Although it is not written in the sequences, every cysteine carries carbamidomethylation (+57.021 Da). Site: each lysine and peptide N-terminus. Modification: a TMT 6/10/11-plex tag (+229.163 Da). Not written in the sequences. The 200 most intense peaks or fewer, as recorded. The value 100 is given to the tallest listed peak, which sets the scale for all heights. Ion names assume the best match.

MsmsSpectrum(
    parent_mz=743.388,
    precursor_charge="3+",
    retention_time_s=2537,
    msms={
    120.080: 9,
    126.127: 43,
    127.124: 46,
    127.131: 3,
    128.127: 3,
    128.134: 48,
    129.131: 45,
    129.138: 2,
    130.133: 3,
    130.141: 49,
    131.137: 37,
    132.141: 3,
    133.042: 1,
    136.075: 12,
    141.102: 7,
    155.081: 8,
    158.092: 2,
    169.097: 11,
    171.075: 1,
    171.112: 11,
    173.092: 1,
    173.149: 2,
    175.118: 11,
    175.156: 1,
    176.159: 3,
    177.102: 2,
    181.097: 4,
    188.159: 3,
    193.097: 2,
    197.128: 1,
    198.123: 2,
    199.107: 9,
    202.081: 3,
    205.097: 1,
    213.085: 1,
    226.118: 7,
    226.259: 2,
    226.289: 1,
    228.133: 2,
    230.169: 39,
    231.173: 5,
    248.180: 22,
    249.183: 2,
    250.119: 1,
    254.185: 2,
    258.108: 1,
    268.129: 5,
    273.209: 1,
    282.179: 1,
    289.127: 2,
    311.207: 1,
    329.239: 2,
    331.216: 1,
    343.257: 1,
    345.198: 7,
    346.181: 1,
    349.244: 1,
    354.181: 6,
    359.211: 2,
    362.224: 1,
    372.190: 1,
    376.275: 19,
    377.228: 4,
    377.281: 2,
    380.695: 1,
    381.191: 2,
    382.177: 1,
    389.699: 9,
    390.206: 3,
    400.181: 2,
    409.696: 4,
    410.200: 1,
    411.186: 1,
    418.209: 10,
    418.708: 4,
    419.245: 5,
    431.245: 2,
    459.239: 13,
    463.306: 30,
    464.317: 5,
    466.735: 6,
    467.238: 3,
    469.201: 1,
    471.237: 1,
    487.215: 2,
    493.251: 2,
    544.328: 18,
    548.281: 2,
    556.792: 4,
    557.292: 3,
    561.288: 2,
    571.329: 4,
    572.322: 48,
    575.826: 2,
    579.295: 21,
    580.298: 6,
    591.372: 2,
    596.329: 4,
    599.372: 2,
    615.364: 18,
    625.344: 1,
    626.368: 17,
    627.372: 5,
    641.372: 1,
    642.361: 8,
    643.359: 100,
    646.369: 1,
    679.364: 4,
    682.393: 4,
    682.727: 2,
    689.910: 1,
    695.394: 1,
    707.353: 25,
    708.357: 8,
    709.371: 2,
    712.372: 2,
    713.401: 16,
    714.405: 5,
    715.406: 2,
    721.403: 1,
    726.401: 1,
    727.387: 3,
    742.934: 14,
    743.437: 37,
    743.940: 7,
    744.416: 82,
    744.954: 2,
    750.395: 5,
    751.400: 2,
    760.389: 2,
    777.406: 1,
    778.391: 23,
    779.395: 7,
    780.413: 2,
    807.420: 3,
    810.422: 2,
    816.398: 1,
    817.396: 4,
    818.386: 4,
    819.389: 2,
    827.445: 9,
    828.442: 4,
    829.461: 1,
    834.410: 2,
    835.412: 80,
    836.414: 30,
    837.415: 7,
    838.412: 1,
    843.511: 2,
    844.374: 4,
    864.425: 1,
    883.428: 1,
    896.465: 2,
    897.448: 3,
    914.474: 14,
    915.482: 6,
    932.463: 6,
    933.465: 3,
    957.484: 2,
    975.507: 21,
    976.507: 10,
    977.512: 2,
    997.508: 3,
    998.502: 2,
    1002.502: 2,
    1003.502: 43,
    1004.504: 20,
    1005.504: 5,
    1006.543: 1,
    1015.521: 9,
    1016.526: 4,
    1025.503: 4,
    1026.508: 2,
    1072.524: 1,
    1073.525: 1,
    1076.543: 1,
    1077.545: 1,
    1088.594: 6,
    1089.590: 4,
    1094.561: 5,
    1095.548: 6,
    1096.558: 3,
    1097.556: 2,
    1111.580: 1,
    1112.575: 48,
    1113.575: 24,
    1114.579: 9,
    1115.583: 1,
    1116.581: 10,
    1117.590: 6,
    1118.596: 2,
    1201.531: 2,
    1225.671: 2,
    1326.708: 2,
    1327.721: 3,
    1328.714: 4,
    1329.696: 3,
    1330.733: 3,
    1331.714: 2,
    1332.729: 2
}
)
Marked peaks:
120.08 immonium F
126.13 reporter
127.12 reporter
127.13 reporter
128.13 reporter
128.13 reporter
129.13 reporter
129.14 reporter
130.13 reporter
130.14 reporter
131.14 reporter
132.14 reporter iso1
136.08 immonium Y
141.10 int PA-28
155.08 int GP
169.10 int PA
171.11 int PT-28
181.10 int PT-18
199.11 int PT
202.08 int SN
226.12 int AGP
230.17 tag ion
231.17 tag ion iso1
282.18 int PAI
349.24 a1
376.28 y1
377.28 y1 iso1
400.18 int PTSN
463.31 y2
487.22 int PTSNS
548.28 y8-17^2+
556.79 y8^2+
557.29 y8^2+ iso1
561.29 b3-18
579.30 b3
580.30 b3 iso1
626.37 y3
627.37 y3 iso1
679.36 a4
695.39 y4-18
707.35 b4
708.36 b4 iso1
713.40 y4
714.41 y4 iso1
715.41 y4 iso2
750.40 a5
751.40 a5 iso1
778.39 b5
779.40 b5 iso1
807.42 a6
810.42 y5-17
817.40 b6-18
818.39 b6-17
819.39 b6-17 iso1
827.45 y5
828.44 y5 iso1
835.41 b6
836.41 b6 iso1
837.42 b6 iso2
838.41 b6 iso3
896.47 y6-18
897.45 y6-17
914.47 y6
915.48 y6 iso1
932.46 b7
933.47 b7 iso1
975.51 a8
976.51 a8 iso1
977.51 a8 iso2
997.51 y7-18
1003.50 b8
1004.50 b8 iso1
1005.50 b8 iso2
1015.52 y7
1016.53 y7 iso1
1088.59 a9
1089.59 a9 iso1
1094.56 y8-18
1095.55 y8-17
1096.56 y8-17 iso1
1097.56 y8-17 iso2
1112.58 y8
1113.58 y8 iso1
1114.58 parent^2+
1116.58 b9
1117.59 b9 iso1
1118.60 b9 iso2
Call: FSDQAGPAIPTSNSYSK
Posterior probability: 99%
Elemental formula: C93[13C]8H156N22[15N]2O32 | Bonds covered: 14 of 16 | Protein: Isoform 13 of Serine/threonine-protein kinase MARK2 (MARK2, Q7KZI7-13) | Residues: 375-391 | Species: Homo sapiens

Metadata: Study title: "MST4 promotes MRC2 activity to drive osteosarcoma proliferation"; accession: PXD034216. The sample material stems from Homo sapiens. Sample conditions: strain: SaOS-2; material: osteosarcoma cells; tmt mix: MST4 overexpression and empty vector control, three replicates each. Proteolysis: trypsin. Which instrument and fragmentation? Orbitrap Fusion and HCD.